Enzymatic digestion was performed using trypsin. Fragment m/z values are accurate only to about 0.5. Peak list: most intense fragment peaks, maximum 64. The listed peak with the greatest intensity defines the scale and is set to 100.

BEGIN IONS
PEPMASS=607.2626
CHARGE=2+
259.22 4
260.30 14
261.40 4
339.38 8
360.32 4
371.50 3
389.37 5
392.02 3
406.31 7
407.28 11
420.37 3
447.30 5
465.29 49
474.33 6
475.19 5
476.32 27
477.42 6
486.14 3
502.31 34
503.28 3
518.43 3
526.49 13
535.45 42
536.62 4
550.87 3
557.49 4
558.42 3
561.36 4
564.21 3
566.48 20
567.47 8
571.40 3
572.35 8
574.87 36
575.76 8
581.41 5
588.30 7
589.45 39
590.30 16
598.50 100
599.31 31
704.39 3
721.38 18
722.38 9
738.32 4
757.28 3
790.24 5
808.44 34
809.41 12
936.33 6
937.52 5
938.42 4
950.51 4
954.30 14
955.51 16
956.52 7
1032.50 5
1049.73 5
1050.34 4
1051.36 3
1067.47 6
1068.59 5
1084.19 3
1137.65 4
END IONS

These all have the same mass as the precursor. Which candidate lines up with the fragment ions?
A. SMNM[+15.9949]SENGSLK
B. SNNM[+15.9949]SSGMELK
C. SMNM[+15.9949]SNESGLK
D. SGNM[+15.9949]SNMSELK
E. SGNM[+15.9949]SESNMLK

Select D (SGNM[+15.9949]SNMSELK).

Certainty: 0.98
Identified fragments: b3 = 259.22 | y2 = 260.30 | y3 = 389.37 | b4 = 406.31 | y4 = 476.32 | y4 13C = 477.42 | y9-H2O++ = 526.49 | y9++ = 535.45 | parent-H2O++ = 598.50 | y6-NH3 = 704.39 | y6 = 721.38 | y6 13C = 722.38 | b7 = 738.32 | y7 = 808.44 | y7 13C = 809.41 | b9-H2O = 936.33 | b9 = 954.30 | y8 = 955.51 | y8 13C = 956.52 | b10-NH3 = 1050.34 | b10-NH3 13C = 1051.36 | b10 = 1067.47 | b10 13C = 1068.59